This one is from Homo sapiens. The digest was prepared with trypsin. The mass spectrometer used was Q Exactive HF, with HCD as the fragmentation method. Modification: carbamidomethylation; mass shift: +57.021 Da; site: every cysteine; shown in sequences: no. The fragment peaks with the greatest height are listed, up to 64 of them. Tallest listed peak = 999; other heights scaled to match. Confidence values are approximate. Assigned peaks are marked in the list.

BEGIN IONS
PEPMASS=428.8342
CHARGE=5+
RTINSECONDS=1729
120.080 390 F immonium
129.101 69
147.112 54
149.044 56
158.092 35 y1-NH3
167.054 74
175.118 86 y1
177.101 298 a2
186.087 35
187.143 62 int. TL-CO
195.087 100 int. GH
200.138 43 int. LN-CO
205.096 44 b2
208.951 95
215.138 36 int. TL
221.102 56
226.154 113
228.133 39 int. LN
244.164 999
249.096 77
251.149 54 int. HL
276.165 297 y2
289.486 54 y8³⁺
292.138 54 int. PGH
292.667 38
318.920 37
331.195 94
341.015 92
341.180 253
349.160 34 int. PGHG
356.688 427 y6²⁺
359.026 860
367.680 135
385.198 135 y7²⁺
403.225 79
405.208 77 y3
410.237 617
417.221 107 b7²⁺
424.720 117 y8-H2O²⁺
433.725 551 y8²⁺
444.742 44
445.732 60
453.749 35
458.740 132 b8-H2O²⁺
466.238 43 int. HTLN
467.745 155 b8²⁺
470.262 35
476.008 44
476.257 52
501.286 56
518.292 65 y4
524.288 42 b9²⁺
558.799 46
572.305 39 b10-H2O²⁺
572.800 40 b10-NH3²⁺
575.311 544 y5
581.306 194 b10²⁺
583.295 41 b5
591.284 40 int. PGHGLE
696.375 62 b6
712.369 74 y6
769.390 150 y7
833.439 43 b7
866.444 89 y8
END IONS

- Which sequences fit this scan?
  GFQHLLHTLNLPGHGLETR, 99%

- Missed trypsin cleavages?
  Missed sites: 0.

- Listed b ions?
  b2, b5, b6, b7, b8, b9 and b10.

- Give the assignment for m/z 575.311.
  m/z 575.311, ion y5, the last 5 residues (GLETR), charge 1+.

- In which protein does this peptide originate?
  Kallistatin (SERPINA4, P29622), residues 120 to 138.